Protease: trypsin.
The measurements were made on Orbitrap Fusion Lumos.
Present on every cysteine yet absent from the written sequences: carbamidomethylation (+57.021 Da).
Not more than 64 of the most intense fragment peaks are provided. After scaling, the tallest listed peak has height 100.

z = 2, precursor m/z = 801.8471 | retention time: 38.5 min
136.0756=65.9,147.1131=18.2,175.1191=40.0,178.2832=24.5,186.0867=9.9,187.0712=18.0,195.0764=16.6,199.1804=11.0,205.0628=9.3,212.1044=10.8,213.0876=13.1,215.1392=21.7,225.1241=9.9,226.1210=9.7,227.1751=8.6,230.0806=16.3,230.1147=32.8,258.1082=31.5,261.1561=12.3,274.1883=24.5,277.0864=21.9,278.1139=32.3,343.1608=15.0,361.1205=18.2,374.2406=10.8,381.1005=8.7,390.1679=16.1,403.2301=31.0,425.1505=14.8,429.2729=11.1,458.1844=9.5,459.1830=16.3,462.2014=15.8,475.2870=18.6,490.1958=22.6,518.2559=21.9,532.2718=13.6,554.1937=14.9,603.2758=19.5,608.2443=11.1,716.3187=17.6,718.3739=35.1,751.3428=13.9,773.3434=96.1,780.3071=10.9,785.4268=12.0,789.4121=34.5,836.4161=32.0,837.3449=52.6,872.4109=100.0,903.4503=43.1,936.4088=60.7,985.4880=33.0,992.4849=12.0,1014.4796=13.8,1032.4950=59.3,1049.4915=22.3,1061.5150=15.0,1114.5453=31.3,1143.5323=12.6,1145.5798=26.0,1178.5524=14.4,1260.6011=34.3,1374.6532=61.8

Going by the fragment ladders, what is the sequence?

Since the precursor at m/z 801.8471 has charge 2+, its neutral mass is 1601.680 Da.

The y ladder begins at 19.018 (water plus a proton) and is read from the C-terminus:
y1 175.1191: +156.1013 = R
y2 274.1883: +99.0692 = V
y3 403.2301: +129.0418 = E
y4 518.2559: +115.0258 = D
y6 780.3071: +262.0512 = a gap that may be D + M(+15.99) (this step gives no order)
y7 837.3449: +57.0378 = G
y8 936.4088: +99.0639 = V
y9 1049.4915: +113.0827 = L/I
y10 1178.5524: +129.0609 = E
How far from the last y ion to MH+? 424.13 = a gap that this step does not resolve

b ladder, read from the N-terminal end, beginning with a proton (1.007):
b 278.1139: +277.1066 = a gap that may be N + Y (this step gives no order)
b 425.1505: +147.0366 = M(+15.99)
b 554.1937: +129.0432 = E

These steps get as far as [277.1066]M(ox)ELVG[262.0512]DEVR, leaving the gaps open. Any L could be I.

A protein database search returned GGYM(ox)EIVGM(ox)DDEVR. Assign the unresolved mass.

277.1066 = GGY (calculated 277.106)
262.0512 = M(ox)D (calculated 262.062)
Calculated mass 1601.670 Da; observed 1601.680 Da.

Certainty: secure
Fragment assignments: 175.1191 y1, 274.1883 y2, 403.2301 y3, 518.2559 y4, 780.3071 y6, 837.3449 y7, 936.4088 y8, 1049.4915 y9, 1178.5524 y10, 773.3434 y13^2+, 278.1139 b3, 425.1505 b4, 554.1937 b5, 716.3187 y6-CH4SO, 872.4109 y8-CH4SO, 1114.5453 y10-CH4SO, 490.1958 b5-CH4SO, 603.2758 b6-CH4SO, 390.1679 int. M(ox)EI, 136.0756 imm. Y